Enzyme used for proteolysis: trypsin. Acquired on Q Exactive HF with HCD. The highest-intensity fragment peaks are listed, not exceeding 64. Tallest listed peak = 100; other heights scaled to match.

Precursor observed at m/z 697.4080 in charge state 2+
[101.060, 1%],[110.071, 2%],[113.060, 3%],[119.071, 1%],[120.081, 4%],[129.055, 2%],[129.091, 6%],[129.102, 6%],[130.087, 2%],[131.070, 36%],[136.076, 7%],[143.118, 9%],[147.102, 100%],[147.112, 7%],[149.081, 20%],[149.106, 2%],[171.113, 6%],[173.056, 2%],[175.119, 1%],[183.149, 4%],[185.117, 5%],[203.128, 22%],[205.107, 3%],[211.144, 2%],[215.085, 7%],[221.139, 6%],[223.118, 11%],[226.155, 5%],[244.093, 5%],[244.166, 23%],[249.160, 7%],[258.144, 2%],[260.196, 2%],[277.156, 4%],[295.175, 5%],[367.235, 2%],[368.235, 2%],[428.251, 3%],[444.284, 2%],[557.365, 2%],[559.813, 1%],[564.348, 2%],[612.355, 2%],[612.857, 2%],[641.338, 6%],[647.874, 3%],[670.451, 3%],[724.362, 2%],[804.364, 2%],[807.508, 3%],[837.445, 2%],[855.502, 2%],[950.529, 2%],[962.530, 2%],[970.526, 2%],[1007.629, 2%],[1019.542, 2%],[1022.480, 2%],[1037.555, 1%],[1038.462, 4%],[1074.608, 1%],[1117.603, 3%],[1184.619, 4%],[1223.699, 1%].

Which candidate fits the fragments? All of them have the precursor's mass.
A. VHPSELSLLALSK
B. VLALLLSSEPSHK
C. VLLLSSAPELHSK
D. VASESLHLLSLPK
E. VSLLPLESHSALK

Answer: D
The number of matched b and y ions is 2 for A, 2 for B, 2 for C, 16 for D and 3 for E.

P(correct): 99%
Matched peaks:
  244.166 y2
  143.118 a2
  147.112 y1
  129.102 y1-H2O
  171.113 b2
  226.155 y2-H2O
  807.508 y7
  647.874 y12(2+)
  670.451 y6
  837.445 b8
  612.857 y11(2+) 13C
  1019.542 b10-H2O
  557.365 y5
  612.355 y11(2+)
  950.529 b9
  444.284 y4
  724.362 b7
  1007.629 y9
  258.144 b3
  110.071 imm H
  130.087 y1-NH3
  1037.555 b10
  1223.699 y11